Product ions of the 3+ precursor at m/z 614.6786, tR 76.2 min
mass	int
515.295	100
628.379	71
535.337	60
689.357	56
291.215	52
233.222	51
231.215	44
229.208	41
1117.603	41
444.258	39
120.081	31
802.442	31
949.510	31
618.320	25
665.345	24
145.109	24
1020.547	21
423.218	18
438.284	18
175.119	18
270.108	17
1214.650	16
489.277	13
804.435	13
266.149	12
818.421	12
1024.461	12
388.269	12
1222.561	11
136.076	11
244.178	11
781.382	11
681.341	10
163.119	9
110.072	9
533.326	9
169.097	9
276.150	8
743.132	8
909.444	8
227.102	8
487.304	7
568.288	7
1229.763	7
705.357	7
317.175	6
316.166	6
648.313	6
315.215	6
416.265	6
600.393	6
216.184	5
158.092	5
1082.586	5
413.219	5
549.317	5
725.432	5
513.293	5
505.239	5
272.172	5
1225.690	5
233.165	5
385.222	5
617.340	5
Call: [iTRAQ4plex]-VAEALPPAFLAENTVR
ID confidence: firm, 99%
PTMs: an iTRAQ 4-plex tag on the N-terminus
Elemental formula: C81[13C]3H136N21[15N]O24
Precursor error: -1.6 ppm
Bonds covered: 13 of 15
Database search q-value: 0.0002
From protein: Bifunctional enzyme BirA/CoaX (birA/coaX, Q5F5C8)
Taxon: Neisseria gonorrhoeae
Measured neutral mass: 1841.014 Da
Annotation: immonium F = 120.081, tag ion = 145.109, y1-NH3 = 158.092, int(PA) = 169.097, y1 = 175.119, a1 = 216.184, b1 = 244.178, int(PPA) = 266.149, b2 = 315.215, int(PAF) = 316.166, int(PPAF) = 413.219, a3 = 416.265, b3 = 444.258, y4 = 489.277, b4 = 515.295, y5 = 618.320, b5 = 628.379, y6 = 689.357, b6 = 725.432, y7 = 802.442, y8 = 949.510, y9 = 1020.547, y10 = 1117.603, y11 = 1214.650

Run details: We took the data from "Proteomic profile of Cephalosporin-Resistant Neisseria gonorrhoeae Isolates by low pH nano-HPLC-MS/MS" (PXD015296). The sample comes from Neisseria gonorrhoeae. Conditions of this sample: material: cells; medium: GC agar; time: 20 h growth; extract: whole-cell lysate, tryptic peptides; itraq channels: reference strain ATCC 49226 (114) and three cephalosporin-resistant clinical isolates (115, 116, 117). The peptides come from proteins digested with trypsin. Run on Q Exactive.